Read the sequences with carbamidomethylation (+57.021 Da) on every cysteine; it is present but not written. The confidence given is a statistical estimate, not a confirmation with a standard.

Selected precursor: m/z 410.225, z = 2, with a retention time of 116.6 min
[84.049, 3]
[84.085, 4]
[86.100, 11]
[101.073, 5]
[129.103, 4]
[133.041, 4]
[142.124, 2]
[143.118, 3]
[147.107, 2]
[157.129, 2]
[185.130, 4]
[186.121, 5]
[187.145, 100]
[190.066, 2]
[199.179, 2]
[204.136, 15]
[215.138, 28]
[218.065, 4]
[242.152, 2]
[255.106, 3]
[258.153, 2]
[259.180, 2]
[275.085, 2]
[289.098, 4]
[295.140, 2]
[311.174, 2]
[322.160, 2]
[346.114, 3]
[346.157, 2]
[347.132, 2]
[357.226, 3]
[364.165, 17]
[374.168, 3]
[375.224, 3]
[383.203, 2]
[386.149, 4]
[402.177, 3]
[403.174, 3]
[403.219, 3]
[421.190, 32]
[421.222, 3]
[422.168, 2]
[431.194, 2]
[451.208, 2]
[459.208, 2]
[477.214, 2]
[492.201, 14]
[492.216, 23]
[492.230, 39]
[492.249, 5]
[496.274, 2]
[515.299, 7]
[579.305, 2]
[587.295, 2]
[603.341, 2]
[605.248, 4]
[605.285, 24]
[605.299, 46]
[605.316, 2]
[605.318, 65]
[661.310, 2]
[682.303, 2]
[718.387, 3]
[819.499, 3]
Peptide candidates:
* TIIAGCGK [99%]
PTMs: only the fixed ones; Elemental formula: C34H62N10O11S; Share of listed intensity explained: 50%; Bond coverage: 7 of 7; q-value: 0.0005; Protein: Tetraspanin (cd63.S, Q7SY95); Residues: 173-180; Organism: Xenopus laevis; Precursor neutral mass: 818.435 Da
Explained peaks: 147.107 (y1); 204.136 (y2); 364.165 (y3); 421.190 (y4); 492.230 (y5); 605.316 (y6); 718.387 (y7); 215.138 (b2); 129.103 (y1-H2O); 186.121 (y2-H2O); 346.157 (y3-H2O); 347.132 (y3-NH3); 403.174 (y4-H2O); 187.145 (a2); 185.130 (int(IA)); 190.066 (int(GC-CO)); 218.065 (int(GC)); 242.152 (int(IAG)); 275.085 (int(GCG)); 289.098 (int(AGC)); 346.114 (int(AGCG)); 402.177 (int(IAGC)); 133.041 (imm(C(cam)))

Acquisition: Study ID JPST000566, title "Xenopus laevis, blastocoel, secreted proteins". The specimen is from Xenopus laevis. Peptides were generated by digestion with trypsin.